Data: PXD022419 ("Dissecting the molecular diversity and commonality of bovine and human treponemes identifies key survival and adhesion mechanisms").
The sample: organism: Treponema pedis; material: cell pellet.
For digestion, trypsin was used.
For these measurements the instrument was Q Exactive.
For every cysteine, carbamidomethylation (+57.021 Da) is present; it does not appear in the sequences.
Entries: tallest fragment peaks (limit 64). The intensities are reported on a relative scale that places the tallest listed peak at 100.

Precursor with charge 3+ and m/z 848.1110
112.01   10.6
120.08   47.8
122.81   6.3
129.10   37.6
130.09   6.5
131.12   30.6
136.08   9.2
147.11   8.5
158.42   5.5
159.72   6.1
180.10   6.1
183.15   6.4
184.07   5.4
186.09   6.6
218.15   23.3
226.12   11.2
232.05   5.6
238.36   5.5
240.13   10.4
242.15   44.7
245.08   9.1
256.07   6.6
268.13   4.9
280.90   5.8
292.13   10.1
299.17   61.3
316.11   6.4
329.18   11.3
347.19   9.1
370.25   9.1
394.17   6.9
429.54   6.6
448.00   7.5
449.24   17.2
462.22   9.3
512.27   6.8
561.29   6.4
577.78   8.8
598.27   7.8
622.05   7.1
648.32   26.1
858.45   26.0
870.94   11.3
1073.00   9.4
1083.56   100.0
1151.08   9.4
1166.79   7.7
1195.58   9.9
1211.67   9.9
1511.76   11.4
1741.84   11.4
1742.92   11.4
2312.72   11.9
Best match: IQGVSGFLGTAGNEKPQPISVDEAK 0.99
Modifications: none; Formula: C111H180N30O38; Bond coverage: 13 of 24; Protein: Transcription termination/antitermination protein NusG (nusG, S6A7Z4); Protein positions: 87-111
Interpreted peaks: [(120.08, "imm F"), (129.10, "y1-H2O+"), (130.09, "y1-NH3+"), (147.11, "y1+"), (186.09, "int. QG"), (218.15, "y2+"), (226.12, "int. PQ"), (242.15, "b2+"), (245.08, "int. DE"), (292.13, "int. SGF"), (299.17, "b3+"), (316.11, "int. DEA"), (329.18, "y3-H2O+"), (347.19, "y3+"), (462.22, "y4+"), (512.27, "int. PISVD"), (561.29, "y5+"), (648.32, "y6+"), (858.45, "y8+"), (870.94, "y17++"), (1083.56, "y10+"), (1151.08, "y23++"), (1211.67, "y11+"), (1511.76, "y14+")]